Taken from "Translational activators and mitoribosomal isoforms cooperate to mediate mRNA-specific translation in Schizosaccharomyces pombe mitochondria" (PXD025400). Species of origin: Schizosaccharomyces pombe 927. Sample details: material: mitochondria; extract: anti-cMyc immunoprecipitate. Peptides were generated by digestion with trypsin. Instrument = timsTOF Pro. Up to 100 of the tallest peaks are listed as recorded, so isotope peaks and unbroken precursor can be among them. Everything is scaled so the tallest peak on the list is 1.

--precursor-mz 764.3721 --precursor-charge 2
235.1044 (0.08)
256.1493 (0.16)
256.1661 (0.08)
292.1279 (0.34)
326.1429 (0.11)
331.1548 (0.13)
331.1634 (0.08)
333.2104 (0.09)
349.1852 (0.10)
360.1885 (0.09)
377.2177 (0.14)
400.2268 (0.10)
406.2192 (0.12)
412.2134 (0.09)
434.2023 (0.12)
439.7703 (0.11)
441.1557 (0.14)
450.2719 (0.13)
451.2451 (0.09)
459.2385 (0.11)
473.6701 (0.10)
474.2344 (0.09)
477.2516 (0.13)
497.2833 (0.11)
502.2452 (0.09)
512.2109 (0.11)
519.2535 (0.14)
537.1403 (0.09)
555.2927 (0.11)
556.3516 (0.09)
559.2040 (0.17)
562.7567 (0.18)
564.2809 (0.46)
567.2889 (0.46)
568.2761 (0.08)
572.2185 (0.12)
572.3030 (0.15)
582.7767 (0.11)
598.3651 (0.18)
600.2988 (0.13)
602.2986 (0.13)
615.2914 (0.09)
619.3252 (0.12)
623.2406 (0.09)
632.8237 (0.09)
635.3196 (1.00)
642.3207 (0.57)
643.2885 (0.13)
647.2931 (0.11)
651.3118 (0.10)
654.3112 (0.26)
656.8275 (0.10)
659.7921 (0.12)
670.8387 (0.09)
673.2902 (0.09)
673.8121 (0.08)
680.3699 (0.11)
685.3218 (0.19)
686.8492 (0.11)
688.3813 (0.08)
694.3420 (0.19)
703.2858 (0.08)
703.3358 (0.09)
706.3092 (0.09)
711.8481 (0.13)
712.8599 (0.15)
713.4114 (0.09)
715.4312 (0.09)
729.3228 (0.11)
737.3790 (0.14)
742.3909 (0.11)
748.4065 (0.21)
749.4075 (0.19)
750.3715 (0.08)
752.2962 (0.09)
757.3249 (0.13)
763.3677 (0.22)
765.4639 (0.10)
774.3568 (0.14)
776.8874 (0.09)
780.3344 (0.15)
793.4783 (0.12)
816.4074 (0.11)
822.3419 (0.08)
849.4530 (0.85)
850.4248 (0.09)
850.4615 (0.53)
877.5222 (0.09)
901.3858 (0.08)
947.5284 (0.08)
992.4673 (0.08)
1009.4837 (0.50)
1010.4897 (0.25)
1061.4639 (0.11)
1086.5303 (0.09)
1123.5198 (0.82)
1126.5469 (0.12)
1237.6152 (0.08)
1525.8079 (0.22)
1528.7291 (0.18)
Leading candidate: GYALNC[+57.0215]TIASQAMK
How sure: firm
Mods: carbamidomethylation on C6
Chemical formula: C64H106N18O21S2
Error: +4.9 ppm
Matched intensity: 36%
Cleavages seen: 9 of 13
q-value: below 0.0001
From protein: T-complex protein 1 subunit alpha (cct1, O94501)
Fragment annotation:
y3+ +AMK 349.19
y4+ +Q 477.25
y5+ +S 564.28
y6+ +A 635.32
y7+ +I 748.41
y8+ +T 849.45
y9+ +C[+57.0215] 1009.48
y10+ +N 1123.52
b3+ +GYA 292.13
b5+ +LN 519.25
b7+ +C[+57.0215]T 780.33
y4-H2O+ 459.24
y9-NH3+ 992.47
y7+ isotope 749.41
y8+ isotope 850.46
y9+ isotope 1010.49